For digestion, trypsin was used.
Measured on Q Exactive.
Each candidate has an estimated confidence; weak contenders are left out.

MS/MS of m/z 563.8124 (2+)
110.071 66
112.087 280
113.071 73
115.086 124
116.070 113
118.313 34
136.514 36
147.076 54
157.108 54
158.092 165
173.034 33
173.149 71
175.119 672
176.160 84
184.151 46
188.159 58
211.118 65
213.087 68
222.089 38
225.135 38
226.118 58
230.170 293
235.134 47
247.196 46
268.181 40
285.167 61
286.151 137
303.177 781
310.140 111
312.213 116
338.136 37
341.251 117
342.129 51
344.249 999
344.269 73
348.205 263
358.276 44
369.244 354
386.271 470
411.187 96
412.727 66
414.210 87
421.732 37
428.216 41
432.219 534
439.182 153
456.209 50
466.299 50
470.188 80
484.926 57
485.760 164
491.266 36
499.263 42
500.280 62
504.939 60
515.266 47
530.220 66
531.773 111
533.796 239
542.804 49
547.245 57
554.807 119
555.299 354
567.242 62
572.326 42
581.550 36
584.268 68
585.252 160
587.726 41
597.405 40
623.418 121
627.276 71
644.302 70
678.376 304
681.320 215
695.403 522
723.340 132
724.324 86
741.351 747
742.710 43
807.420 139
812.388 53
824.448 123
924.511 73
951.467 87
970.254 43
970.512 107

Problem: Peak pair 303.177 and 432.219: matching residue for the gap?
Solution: A residue mass of 129.043, that of glutamate (E), matches the observed gap of 129.042.

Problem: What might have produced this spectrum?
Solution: [+229.1629]-RPPDEQR - 0.99

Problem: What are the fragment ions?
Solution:
175.12 → y1 +R
303.18 → y2 +Q
432.22 → y3 +E
547.25 → y4 +D
644.30 → y5 +P
741.35 → y6 +P
386.27 → b1 +[+229.1629]-R
695.40 → b4 +PPD
348.21 → b4^2+
824.45 → b5 +E
412.73 → b5^2+
157.11 → y1-H2O
158.09 → y1-NH3
285.17 → y2-H2O
286.15 → y2-NH3
414.21 → y3-H2O
530.22 → y4-NH3
627.28 → y5-NH3
723.34 → y6-H2O
724.32 → y6-NH3
466.30 → b2-NH3
678.38 → b4-NH3
807.42 → b5-NH3
358.28 → a1
554.81 → parent-H2O^2+
555.30 → parent-NH3^2+
213.09 → internal-PD
310.14 → internal-PPD
342.13 → internal-PDE
439.18 → internal-PPDE
470.19 → internal-PDEQ
567.24 → internal-PPDEQ
112.09 → imm. R-NH3
230.17 → cleaved tag

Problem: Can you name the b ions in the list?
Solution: b1, b4 and b5.

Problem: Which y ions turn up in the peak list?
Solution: y1, y2, y3, y4, y5 and y6.

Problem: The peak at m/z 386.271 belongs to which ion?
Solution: m/z 386.271 is assigned as b1, that is, the first residue (R), charge 1+.

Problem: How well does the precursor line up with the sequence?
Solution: The expected m/z is 563.8120, making the error +0.8 ppm.